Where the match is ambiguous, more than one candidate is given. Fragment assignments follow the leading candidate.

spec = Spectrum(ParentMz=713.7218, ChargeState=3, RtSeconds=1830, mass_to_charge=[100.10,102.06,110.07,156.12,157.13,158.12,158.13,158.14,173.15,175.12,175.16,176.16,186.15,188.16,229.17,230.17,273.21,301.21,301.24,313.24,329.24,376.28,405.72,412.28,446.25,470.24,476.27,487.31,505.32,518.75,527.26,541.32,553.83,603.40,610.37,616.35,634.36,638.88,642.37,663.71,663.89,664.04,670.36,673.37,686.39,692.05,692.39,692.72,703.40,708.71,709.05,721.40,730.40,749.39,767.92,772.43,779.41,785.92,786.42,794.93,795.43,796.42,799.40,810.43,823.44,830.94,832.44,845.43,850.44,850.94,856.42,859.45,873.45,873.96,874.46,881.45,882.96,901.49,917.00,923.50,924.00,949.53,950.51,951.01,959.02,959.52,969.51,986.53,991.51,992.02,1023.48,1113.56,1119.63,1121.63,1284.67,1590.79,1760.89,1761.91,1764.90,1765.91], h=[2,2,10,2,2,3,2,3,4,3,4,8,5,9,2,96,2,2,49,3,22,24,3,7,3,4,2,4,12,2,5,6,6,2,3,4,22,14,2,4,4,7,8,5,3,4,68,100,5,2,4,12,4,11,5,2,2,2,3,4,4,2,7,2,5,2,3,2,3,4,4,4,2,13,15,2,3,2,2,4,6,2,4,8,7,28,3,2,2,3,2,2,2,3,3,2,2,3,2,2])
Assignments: y1 +K(tmt) (376.28), y2 +E (505.32), y3 +E (634.36), y4 +D (749.39), y5(2+) +K(tmt) (553.83), y6(2+) +L (610.37), y7(2+) +G (638.88), y8(2+) +E (703.40), y9(2+) +E (767.92), y10(2+) +E (832.44), b1 +(tmt)-V (329.24), b2 +M(ox) (476.27), y2-H2O (487.31), y3-H2O (616.35), y10-H2O(2+) (823.44), b2-CH4SO (412.28), b3-CH4SO (541.32), b4-CH4SO (670.36), b5-CH4SO (799.40), b6-CH4SO (856.42), b7-CH4SO (969.51), a1 (301.24), precursor-CH4SO(3+) (692.39), E immonium (102.06), tag ion (230.17), precursor-CH4SO(3+) M+1 (692.72)
ID: (tmt)-VM(ox)EEEGLK(tmt)DEEK(tmt)
Est. probability: 99%
Molecular formula: C83[13C]12H158N17[15N]3O32S
Calculated mass: 2138.1385 Da
Explained intensity: 62%
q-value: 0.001
From protein: Serine/threonine-protein kinase 38 (Stk38, Q91VJ4)
Residues: 51-62
Taxon: Mus musculus
Neutral mass: 2138.144 Da
Order not fixed by the main ion series: none

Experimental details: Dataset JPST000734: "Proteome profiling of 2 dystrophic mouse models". The specimen is from Mus musculus. Conditions of this sample: strain: C57BL/6 background; material: tibialis anterior muscle; health: mixed: healthy and Duchenne muscular dystrophy models; multiplexed genotypes: wild type, mdx, mdx52 (3 mice each); fraction: IEF fraction 32. Proteolysis: trypsin. The instrument was Q Exactive, and the fragmentation method was HCD.